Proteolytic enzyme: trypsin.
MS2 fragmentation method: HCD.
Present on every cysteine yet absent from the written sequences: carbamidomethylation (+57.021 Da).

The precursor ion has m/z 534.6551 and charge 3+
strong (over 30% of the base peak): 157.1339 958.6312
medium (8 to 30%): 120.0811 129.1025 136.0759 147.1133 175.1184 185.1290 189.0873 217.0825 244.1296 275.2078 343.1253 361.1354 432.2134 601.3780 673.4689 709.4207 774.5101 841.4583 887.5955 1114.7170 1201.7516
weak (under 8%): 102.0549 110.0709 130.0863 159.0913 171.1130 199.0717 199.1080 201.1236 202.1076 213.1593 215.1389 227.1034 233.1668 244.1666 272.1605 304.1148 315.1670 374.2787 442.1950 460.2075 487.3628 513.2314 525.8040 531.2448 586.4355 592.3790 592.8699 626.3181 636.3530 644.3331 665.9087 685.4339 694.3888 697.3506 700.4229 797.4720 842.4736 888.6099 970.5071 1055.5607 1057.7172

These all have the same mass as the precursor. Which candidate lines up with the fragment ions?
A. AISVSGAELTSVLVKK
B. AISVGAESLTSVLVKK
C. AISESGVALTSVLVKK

Answer: C, AISESGVALTSVLVKK. Matched b and y fragment ions: 12 for A, 12 for B and 18 for C.

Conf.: 0.99
Labelled peaks:
102.05 → imm. E
129.10 → y(1)-18
130.09 → y(1)-17
147.11 → y(1)
157.13 → a(2)
171.11 → int(VA)
185.13 → b(2)
189.09 → int(TS)
199.07 → int(SE-18)
201.12 → int(IS)
213.16 → int(VL)
215.14 → int(LT)
217.08 → int(SE)
244.13 → int(SGV)
244.17 → a(3)
272.16 → b(3)
275.21 → y(2)
304.11 → int(SES)
315.17 → int(SGVA)
361.14 → int(SESG)
374.28 → y(3)
487.36 → y(4)
586.44 → y(5)
592.38 → y(12)-18^2
592.87 → y(12)-17^2
601.38 → y(12)^2
626.32 → b(7)-18
644.33 → b(7)
665.91 → y(13)^2
673.47 → y(6)
697.35 → b(8)-18
700.42 → y(14)-18^2
709.42 → y(14)^2
774.51 → y(7)
887.60 → y(8)
958.63 → y(9)
1057.72 → y(10)
1114.72 → y(11)
1201.75 → y(12)